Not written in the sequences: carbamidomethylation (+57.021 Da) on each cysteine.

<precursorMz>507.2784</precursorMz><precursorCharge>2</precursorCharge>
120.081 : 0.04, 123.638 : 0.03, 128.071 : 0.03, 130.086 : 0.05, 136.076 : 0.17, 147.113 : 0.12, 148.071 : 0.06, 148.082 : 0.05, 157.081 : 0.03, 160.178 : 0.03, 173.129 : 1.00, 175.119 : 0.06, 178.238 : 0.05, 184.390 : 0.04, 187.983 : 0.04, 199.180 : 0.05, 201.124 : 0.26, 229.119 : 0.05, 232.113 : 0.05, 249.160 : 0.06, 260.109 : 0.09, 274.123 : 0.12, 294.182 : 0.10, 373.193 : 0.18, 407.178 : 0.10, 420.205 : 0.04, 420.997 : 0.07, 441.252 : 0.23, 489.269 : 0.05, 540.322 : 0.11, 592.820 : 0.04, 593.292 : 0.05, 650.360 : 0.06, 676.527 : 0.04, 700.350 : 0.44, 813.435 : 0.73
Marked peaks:
147.113	y1
294.182	y2
441.252	y3
540.322	y4
700.350	y5
813.435	y6
201.124	b2
130.086	y1-NH3
173.129	a2
232.113	int(CV-CO)
260.109	int(CV)
274.123	int(LC)
373.193	int(LCV)
407.178	int(CVF)
120.081	immonium F
Best hit: SLLCVFFK - firm
Monoisotopic mass: 1012.5416 Da; Bonds covered: 6 of 7; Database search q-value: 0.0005; Protein match: Zinc finger CCCH domain-containing protein 15 homolog (F27D4.4, Q93618); Taxon: Caenorhabditis elegans; Residues whose order the peaks leave open: S1-L2

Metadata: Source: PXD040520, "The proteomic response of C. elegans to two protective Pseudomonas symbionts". Material from Caenorhabditis elegans was analysed. Proteolysis was carried out with trypsin. Acquisition: HCD on Orbitrap Fusion Lumos.